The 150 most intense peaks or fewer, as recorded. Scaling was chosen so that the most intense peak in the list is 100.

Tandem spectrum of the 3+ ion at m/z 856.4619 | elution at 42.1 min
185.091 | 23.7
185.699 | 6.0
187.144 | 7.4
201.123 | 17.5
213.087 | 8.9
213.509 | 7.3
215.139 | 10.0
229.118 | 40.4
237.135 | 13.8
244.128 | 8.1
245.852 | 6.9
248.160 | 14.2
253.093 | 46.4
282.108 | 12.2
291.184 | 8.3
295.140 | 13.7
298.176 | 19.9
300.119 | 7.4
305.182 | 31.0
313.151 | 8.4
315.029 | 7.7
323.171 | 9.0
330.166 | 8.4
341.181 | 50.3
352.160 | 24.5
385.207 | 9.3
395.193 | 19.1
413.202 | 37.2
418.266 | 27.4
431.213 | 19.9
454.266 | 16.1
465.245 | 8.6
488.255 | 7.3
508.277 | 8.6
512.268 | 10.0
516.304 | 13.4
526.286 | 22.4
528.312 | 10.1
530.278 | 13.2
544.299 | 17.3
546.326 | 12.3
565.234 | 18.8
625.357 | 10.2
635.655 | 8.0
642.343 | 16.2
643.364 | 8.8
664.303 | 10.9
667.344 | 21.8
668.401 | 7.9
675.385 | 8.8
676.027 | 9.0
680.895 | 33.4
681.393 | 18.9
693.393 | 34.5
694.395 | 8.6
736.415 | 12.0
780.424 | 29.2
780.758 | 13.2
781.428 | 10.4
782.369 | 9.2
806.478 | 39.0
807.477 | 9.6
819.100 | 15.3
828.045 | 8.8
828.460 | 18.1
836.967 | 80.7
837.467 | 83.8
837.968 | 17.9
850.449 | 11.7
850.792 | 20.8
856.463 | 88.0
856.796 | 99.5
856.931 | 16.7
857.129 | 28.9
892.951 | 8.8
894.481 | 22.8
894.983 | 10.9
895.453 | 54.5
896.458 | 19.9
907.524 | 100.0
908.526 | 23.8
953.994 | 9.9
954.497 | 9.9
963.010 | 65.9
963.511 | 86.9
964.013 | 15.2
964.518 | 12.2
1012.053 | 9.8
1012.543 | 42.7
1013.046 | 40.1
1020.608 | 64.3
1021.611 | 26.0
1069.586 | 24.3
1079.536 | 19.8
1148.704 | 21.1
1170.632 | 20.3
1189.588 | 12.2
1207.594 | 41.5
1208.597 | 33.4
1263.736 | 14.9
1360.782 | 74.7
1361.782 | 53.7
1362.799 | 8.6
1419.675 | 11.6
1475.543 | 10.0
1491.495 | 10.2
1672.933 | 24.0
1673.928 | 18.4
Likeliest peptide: LDTTLVHDPSQPDKLTLFQLGTK
Certainty: high
Share of listed intensity explained: 84%; Bond coverage: 19 of 22; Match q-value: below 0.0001; From protein: Acetyl-CoA hydrolase (CTHT_0015140, G0S1X1); Residues: 1274-1296; Neutral mass: 2566.364 Da
Annotation: 248.160 [y2]; 305.182 [y3]; 418.266 [y4]; 546.326 [y5]; 693.393 [y6]; 806.478 [y7]; 907.524 [y8]; 454.266 [y8^2+]; 1020.608 [y9]; 1148.704 [y10]; 1263.736 [y11]; 1360.782 [y12]; 680.895 [y12^2+]; 1672.933 [y15]; 836.967 [y15^2+]; 894.481 [y16^2+]; 963.010 [y17^2+]; 1012.543 [y18^2+]; 229.118 [b2]; 330.166 [b3]; 431.213 [b4]; 544.299 [b5]; 643.364 [b6]; 780.424 [b7]; 895.453 [b8]; 1079.536 [b10]; 1207.594 [b11]; 1419.675 [b13]; 528.312 [y5-H2O]; 675.385 [y6-H2O]; 736.415 [y13-NH3^2+]; 828.460 [y15-NH3^2+]; 413.202 [b4-H2O]; 526.286 [b5-H2O]; 625.357 [b6-H2O]; 1189.588 [b11-H2O]; 201.123 [a2]; 516.304 [a5]; 850.792 [p-NH3^3+]; 856.463 [p^3+]; 185.091 [internal PS]; 187.144 [internal TL-CO]; 213.087 [internal DP]; 215.139 [internal TL]; 237.135 [internal VH]; 244.128 [internal DK]; 253.093 [internal HD]; 282.108 [internal DPS-H2O]; 295.140 [internal PSQ-H2O]; 300.119 [internal DPS]; 313.151 [internal PSQ]; 341.181 [internal PDK]; 352.160 [internal VHD]; 465.245 [internal LVHD]; 668.401 [internal PDKLTL]; 681.393 [y12^2+ iso1]; 694.395 [y6 iso1]; 781.428 [b7 iso1]; 807.477 [y7 iso1]; 837.467 [y15^2+ iso1]; 837.968 [y15^2+ iso2]; 856.796 [p^3+ iso1]; 857.129 [p^3+ iso2]; 894.983 [y16^2+ iso1]; 896.458 [b8 iso1]; 908.526 [y8 iso1]; 963.511 [y17^2+ iso1]; 964.013 [y17^2+ iso2]; 964.518 [y17^2+ iso3]; 1013.046 [y18^2+ iso1]; 1021.611 [y9 iso1]; 1208.597 [b11 iso1]; 1361.782 [y12 iso1]; 1673.928 [y15 iso1]

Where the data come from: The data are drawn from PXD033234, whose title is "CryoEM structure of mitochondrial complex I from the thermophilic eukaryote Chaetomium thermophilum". The biological material was derived from Thermochaetoides thermophila. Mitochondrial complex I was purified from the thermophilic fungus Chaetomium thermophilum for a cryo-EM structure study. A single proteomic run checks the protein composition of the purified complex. Recorded for this sample: material: purified mitochondrial complex I. For digestion, trypsin was used. Spectra were acquired by HCD fragmentation; the instrument was Orbitrap Fusion Lumos.